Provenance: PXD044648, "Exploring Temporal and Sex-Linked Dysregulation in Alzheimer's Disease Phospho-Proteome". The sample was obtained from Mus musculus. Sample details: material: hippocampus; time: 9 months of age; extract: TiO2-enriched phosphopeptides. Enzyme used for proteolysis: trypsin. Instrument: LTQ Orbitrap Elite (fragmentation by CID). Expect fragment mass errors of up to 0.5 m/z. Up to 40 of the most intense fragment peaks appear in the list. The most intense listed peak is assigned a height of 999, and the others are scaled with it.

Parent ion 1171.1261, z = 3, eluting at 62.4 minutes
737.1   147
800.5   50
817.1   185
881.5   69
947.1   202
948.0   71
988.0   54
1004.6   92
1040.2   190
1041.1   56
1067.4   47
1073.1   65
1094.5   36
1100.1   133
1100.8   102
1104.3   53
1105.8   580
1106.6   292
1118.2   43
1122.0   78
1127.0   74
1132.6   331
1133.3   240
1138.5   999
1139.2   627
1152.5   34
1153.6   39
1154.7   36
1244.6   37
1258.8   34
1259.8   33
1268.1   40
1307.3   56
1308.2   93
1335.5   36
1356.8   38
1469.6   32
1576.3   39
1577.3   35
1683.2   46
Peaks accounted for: {"1133.3": "y10", "817.1": "y14 2+", "881.5": "y15 2+ +E", "947.1": "y16 2+ +M", "1004.6": "y17 2+ +D", "1040.2": "y18 2+ +A", "1356.8": "y23 2+", "800.5": "b7", "1576.3": "b27 2+", "1683.2": "b29 2+ +VD", "1335.5": "b12-H3PO4", "737.1": "y13 2+ or y19 3+", "1100.1": "y28-H2O 3+ or y28-NH3 3+", "1105.8": "y28 3+ or y29-H3PO4 3+", "1138.5": "parent-H3PO4 3+"}
Putative IDs:
* VPTEEEDGS(ph)S(ph)LEADMEC(cam)PNQRPTESSDVDK	fair
* VPT(ph)EEEDGSS(ph)LEADMEC(cam)PNQRPTESSDVDK	speculative
These differ only in where the modification sits.
From protein: Heat shock protein 105 kDa (Hsph1, Q61699) | Protein's organism: Mus musculus